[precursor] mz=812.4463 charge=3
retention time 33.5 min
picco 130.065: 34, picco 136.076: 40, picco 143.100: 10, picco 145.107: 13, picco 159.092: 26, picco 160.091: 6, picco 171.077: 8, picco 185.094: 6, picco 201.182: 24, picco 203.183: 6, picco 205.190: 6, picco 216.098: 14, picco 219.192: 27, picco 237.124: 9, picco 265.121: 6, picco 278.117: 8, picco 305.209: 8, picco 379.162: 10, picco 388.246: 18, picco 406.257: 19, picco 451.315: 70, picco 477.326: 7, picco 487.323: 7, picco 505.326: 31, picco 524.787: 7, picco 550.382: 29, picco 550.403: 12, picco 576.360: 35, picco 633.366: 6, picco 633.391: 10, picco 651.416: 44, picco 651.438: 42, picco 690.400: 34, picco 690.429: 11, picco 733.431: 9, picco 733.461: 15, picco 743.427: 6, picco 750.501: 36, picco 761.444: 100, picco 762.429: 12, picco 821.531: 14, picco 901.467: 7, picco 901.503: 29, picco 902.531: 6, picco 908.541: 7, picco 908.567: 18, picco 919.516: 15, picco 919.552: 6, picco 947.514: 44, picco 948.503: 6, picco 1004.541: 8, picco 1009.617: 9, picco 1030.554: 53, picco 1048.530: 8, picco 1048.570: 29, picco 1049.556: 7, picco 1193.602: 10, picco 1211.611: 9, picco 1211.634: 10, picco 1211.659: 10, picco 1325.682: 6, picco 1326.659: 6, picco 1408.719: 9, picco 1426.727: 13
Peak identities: 451.315: y1 +K[+304.2054] | 550.382: y2 +V | 651.438: y3 +T | 750.501: y4 +V | 821.531: y5 +A | 908.567: y6 +S | 1009.617: y7 +T | 406.257: b1 +[+304.2054]-T | 505.326: b2 +V | 576.360: b3 +A | 633.391: b4 +G | 690.400: b5 +G | 761.444: b6 +A | 947.514: b7 +W | 1048.570: b8 +T | 1211.634: b9 +Y | 1325.682: b10 +N | 1426.727: b11 +T | 487.323: b2-H2O | 743.427: b6-H2O | 1030.554: b8-H2O | 1193.602: b9-H2O | 1408.719: b11-H2O | 477.326: a2 | 216.098: internal NT | 379.162: internal TYN | 136.076: immonium Y | 159.092: immonium W | 305.209: tag ion
Match: [+304.2054]-TVAGGAWTYNTTSAVTVK[+304.2054]
Estimated probability: 0.99
Other possibilities: none found
PTMs: an iTRAQ 8-plex tag on the N-terminus and an iTRAQ 8-plex tag on K18
Molecular formula: C95[13C]14H175N27[15N]2O33
Calculated monoisotopic mass: 2434.3317 Da
Precursor mass error: -6.0 ppm
Intensity explained: 64%
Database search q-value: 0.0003
From protein: Large ribosomal subunit protein eL43 (Rpl37a, P61514)
Residues: 63-80
Species: Mus musculus

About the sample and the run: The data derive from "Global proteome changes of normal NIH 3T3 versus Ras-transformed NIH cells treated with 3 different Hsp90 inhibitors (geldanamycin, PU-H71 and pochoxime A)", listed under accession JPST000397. Biological source: Mus musculus. The sample: material: cultured fibroblast cells; time: 24 h treatment; medium: DMEM with 10% fetal bovine serum; mixed in run: normal NIH-3T3 and Ras-transformed NIH-3T3 cells treated with vehicle (DMSO), geldanamycin, PU-H71 or pochoxime A. Digestion was done with trypsin. The data come from TripleTOF 5600.